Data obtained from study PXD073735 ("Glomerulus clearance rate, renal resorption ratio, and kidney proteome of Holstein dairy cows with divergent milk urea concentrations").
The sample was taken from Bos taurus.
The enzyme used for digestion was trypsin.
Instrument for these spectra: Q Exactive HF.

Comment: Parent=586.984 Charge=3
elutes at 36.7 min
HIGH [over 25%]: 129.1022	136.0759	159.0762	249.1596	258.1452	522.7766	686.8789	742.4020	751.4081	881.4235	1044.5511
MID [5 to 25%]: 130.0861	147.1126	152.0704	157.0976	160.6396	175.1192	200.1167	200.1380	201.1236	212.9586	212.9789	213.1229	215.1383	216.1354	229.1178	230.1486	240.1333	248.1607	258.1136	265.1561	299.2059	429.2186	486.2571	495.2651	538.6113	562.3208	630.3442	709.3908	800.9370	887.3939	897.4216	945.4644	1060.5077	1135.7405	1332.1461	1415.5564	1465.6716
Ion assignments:
- 129.1022: y(1)-H2O
- 130.0861: y(1)-NH3
- 147.1126: y(1)
- 157.0976: int. GV
- 159.0762: b(2)
- 201.1236: int. LS
- 216.1354: int. SK
- 229.1178: int. VE
- 230.1486: a(3)
- 240.1333: b(3)-H2O
- 248.1607: y(2)
- 258.1452: b(3)
- 522.7766: y(9)^2
- 562.3208: y(5)
- 630.3442: y(11)^2
- 686.8789: y(12)^2
- 709.3908: y(6)
- 742.4020: y(13)-H2O^2
- 751.4081: y(13)^2
- 800.9370: y(14)^2
- 1044.5511: y(9)
Likeliest peptide: TGVELSKPTHFTVNTK 0.99
Modifications: none; Molecular formula: C78H127N21O25; Monoisotopic mass: 1757.9312 Da; Intensity explained: 60%; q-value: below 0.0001; Measured neutral mass: 1757.930 Da